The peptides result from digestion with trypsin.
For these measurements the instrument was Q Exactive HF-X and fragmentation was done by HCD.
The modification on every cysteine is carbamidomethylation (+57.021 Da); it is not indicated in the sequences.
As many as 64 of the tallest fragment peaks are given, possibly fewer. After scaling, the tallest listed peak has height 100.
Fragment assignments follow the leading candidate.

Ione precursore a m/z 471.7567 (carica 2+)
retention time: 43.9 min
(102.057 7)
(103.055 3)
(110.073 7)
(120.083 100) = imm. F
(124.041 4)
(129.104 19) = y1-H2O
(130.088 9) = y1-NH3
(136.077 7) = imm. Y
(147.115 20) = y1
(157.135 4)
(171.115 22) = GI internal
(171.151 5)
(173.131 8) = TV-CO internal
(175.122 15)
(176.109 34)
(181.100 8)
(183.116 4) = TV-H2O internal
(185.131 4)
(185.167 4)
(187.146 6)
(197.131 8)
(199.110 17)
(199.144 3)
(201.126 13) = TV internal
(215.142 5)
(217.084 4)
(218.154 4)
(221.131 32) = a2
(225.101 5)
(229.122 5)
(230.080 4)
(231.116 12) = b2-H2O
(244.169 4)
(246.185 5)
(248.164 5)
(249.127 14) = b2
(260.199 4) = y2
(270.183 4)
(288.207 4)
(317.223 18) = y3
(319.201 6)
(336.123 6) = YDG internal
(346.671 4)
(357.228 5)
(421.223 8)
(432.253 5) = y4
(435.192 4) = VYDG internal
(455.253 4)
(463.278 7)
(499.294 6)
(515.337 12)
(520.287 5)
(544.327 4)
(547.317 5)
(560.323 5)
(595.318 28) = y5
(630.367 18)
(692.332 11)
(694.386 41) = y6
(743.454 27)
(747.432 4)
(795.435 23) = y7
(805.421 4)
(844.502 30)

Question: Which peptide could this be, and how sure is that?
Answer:
#1 FTVYDGIK	high, 99%

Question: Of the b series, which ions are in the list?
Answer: b2.

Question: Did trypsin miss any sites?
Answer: No missed sites.